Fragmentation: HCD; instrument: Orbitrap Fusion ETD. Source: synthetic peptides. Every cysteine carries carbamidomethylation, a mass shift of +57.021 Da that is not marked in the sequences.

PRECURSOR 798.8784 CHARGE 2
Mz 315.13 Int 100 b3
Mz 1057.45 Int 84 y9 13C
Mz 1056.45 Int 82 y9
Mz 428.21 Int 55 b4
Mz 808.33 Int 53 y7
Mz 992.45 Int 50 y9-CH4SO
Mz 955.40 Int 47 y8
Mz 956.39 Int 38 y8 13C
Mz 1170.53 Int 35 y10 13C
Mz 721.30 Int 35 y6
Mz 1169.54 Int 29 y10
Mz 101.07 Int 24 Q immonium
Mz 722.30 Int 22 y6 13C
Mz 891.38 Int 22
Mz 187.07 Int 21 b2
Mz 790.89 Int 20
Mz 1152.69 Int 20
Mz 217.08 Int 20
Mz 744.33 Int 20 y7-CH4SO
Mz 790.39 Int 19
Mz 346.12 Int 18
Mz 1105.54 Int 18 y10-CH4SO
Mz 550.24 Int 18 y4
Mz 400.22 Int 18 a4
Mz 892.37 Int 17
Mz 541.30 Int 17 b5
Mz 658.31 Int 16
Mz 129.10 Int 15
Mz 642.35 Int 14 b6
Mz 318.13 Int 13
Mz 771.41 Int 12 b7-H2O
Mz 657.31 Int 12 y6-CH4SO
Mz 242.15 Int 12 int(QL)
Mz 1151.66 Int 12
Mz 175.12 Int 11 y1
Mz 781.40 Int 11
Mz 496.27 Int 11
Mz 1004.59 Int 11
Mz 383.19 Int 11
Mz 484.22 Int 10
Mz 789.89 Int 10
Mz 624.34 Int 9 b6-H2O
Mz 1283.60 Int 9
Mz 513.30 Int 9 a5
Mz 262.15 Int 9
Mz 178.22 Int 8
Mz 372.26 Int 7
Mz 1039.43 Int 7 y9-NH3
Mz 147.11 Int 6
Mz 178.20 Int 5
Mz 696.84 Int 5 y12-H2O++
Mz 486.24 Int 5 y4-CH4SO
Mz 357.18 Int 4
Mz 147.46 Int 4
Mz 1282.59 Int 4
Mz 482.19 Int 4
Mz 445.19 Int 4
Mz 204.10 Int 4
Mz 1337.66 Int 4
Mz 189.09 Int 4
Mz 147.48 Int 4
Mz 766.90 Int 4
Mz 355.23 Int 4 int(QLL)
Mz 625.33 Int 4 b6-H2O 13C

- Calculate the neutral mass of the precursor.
  M = (m/z − 1.00728) × 2 = 1595.742 Da.

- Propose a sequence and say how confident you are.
  GEQLLTFSGNNM[Oxidation]NR (near certain, 99%)

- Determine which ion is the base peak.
  The peak at m/z 315.13 comes from b3, that is, the first 3 residues (GEQ), charge 1+.

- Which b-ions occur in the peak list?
  b2, b3, b4, b5 and b6.